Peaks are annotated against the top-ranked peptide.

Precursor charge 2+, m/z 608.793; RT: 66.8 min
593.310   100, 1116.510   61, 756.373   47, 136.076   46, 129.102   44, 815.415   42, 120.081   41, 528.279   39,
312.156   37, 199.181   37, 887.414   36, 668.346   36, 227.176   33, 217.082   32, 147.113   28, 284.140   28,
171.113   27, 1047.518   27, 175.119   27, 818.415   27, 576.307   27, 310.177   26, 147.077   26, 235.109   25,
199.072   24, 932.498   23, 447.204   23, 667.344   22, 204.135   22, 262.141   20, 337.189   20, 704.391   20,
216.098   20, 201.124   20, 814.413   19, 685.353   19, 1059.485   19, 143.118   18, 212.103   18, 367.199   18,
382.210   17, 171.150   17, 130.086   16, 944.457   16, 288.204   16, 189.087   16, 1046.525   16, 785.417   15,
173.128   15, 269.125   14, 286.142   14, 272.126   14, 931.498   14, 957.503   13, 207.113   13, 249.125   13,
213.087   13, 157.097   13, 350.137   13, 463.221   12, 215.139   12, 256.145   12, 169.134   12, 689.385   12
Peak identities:
593.310,y_4
756.373,y_5
136.076,immonium Y
129.102,y_1-H2O
312.156,b_3-H2O
887.414,y_6
217.082,b_2
147.113,y_1
310.177,y_2
199.072,b_2-H2O
447.204,int(YPW)
130.086,y_1-NH3
189.087,a_2
Sequences that fit:
1. ESIMYPWYK (prob. 99%)
PTMs: none; Elemental formula: C59H81N11O15S; Calculated monoisotopic mass: 1215.5634 Da; Intensity explained: 30%; Bond coverage: 6 of 8; Observed mass: 1215.571 Da

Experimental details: The proteins had been digested by trypsin. MS instrument: Orbitrap Fusion Lumos.